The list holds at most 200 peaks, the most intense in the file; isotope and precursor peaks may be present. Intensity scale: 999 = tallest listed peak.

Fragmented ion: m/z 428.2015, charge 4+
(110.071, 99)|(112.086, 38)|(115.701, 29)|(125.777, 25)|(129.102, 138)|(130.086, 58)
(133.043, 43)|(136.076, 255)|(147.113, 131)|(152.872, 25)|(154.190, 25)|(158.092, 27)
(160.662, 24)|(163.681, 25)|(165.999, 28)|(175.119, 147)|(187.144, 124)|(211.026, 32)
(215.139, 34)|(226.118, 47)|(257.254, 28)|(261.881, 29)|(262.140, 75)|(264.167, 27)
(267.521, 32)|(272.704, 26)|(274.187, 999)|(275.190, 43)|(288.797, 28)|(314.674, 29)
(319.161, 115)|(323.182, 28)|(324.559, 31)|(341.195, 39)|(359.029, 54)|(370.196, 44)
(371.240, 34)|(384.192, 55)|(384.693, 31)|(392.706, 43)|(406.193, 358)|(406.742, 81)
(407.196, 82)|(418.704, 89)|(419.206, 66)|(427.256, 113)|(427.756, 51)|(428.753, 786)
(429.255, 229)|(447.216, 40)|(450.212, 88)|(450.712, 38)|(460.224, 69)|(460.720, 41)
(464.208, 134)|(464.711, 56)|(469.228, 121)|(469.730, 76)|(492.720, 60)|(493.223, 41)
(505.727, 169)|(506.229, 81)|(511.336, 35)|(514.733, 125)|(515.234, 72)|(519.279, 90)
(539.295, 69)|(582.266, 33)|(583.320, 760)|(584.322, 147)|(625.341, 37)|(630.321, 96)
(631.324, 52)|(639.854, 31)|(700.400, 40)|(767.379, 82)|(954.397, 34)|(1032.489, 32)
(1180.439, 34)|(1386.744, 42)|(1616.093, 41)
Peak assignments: 147.113 y1; 262.140 y2; 319.161 y3; 406.193 y4; 519.279 y5; 341.195 b3; 630.321 b6; 767.379 b7; 384.192 b7(2+); 464.208 b8(2+); 514.733 b9(2+); 129.102 y1-H2O; 130.086 y1-NH3; 582.266 y10-H2O(2+); 323.182 b3-H2O; 505.727 b9-H2O(2+); 110.071 H immonium; 112.086 R-NH3 immonium; 133.043 C(cam) immonium; 136.076 Y immonium; 384.693 b7(2+) M+1; 407.196 y4 M+1; 464.711 b8(2+) M+1; 506.229 b9-H2O(2+) M+1; 515.234 b9(2+) M+1; 631.324 b6 M+1
Best match: RPSTSTHC[+57.0215]TYISGDK
Assignment confidence: 0.99
Modified residues: carbamidomethylation on C8
Elemental formula: C70H112N22O26S
Theoretical neutral mass: 1708.7839 Da
Mass error: -4.1 ppm
Intensity explained: 32%
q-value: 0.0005
Precursor neutral mass: 1708.777 Da

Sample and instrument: Proteins were subjected to digestion with trypsin. The mass spectrometer was Q Exactive.